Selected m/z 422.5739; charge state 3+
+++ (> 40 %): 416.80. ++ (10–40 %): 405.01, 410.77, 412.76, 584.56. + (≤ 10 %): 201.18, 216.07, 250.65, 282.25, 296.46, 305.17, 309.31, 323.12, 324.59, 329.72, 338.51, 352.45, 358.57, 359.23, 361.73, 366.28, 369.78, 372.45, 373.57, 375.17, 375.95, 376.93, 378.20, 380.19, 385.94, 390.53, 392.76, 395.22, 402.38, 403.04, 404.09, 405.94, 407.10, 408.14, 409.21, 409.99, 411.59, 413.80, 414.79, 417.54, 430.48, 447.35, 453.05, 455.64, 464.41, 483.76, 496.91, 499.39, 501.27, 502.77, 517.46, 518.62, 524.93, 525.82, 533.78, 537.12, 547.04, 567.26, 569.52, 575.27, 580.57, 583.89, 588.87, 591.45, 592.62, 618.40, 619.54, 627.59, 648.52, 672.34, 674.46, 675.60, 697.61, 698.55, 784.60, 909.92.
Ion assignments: 517.46 y5 | 675.60 y7 +GT | 583.89 y11++ | 591.45 b5 | 296.46 b5++ | 416.80 parent-H2O+++ | 518.62 y5 isotope | 592.62 b5 isotope
Peptide candidates:
- VTRPHGTSGVVR: 99%
Error: -0.1 ppm
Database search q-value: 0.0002
Precursor neutral mass: 1264.700 Da

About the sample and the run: Biological source: Selaginella moellendorffii. Recorded for this sample: run type: fraction series; material: green tissue; extract: native protein extract, size exclusion chromatography; fraction: SEC fraction 03. Digestion enzyme: trypsin. Instrument for these spectra: Orbitrap Fusion Lumos. MS2 resolution: low (0.5 m/z tolerance).